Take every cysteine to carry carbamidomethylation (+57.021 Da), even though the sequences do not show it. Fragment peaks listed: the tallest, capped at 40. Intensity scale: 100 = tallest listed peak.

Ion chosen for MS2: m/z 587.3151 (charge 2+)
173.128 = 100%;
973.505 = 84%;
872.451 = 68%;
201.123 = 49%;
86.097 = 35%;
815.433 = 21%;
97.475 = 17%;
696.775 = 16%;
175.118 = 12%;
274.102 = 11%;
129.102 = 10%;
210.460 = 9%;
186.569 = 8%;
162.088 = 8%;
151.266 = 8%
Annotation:
- 175.12: y1
- 815.43: y7
- 872.45: y8
- 973.51: y9
- 201.12: b2
- 173.13: a2
- 274.10: internal TGD
- 86.10: immonium L/I
Call: SITGDAQVNIR
Confidence: high
Mods: none | Elemental formula: C48H84N16O18 | Calculated monoisotopic mass: 1172.6149 Da | Error: +0.6 ppm | Intensity explained: 83% | Source protein: Activator of Hsp90 ATPase AHSA1-like N-terminal domain-containing protein (GSPATT00005669001, A0BV56) | Residues: 54-64 | Species: Paramecium tetraurelia | Neutral mass: 1172.616 Da | Residues the ladder does not order: S1-I2, D5-I10

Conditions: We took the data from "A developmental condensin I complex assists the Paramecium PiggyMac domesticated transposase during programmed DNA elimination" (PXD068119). The sample material stems from Paramecium tetraurelia. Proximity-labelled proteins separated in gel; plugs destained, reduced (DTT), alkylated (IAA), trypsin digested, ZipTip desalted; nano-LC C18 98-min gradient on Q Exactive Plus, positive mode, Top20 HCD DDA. Proteins were digested with trypsin.